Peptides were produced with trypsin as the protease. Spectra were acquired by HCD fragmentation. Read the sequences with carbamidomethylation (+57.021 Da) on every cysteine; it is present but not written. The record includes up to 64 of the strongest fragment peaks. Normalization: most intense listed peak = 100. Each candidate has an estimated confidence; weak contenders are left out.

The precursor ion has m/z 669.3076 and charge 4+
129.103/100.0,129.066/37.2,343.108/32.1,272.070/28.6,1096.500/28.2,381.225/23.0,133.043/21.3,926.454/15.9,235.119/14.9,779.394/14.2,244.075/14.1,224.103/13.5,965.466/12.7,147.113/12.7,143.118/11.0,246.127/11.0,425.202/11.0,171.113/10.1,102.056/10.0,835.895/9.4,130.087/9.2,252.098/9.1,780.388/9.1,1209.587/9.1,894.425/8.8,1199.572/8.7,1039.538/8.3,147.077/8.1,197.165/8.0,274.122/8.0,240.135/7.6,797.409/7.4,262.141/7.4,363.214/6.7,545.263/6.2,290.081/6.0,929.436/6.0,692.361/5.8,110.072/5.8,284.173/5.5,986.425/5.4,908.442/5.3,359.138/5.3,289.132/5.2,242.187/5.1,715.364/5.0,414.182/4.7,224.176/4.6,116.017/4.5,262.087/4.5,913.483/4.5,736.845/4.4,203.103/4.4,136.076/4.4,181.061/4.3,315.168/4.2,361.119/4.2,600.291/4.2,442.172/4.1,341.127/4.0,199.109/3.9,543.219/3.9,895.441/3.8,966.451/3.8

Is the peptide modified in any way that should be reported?
The answer is no.

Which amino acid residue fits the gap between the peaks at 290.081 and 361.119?
The separation is 71.038, consistent with alanine (A) at residue mass 71.037.

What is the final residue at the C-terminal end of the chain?
Lysine [K].

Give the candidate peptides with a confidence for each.
ECAVTEKGEPTCLCIEQCKPHK
Assignment confidence: 0.99

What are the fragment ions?
102.06 -> a1, 110.07 -> Imm-H, 129.10 -> y1-H2O, 130.09 -> y1-NH3, 133.04 -> Imm-C(cam), 147.11 -> y1, 262.09 -> a2, 272.07 -> b2-H2O, 284.17 -> y2, 290.08 -> b2, 315.17 -> EKG internal, 341.13 -> PTC-H2O internal, 343.11 -> b3-H2O, 359.14 -> PTC internal, 361.12 -> b3, 363.21 -> y3-H2O, 381.23 -> y3, 442.17 -> b4-H2O, 543.22 -> b5-H2O, 600.29 -> y9(2+), 736.85 -> y11(2+), 780.39 -> y6-NH3, 797.41 -> y6, 835.90 -> y13(2+), 908.44 -> y7-H2O, 926.45 -> y7, 986.43 -> b9-H2O, 1039.54 -> y8, 1199.57 -> y9
Likely co-fragmented peptide: KIMADSGPIYDK, 2+, precursor 669.34. Ions: 242.19 -> b2, 262.14 -> y2, 425.20 -> y3, 692.36 -> y6, 779.39 -> y7, 894.43 -> y8, 913.48 -> b9, 965.47 -> y9, 1096.50 -> y10, 1209.59 -> y11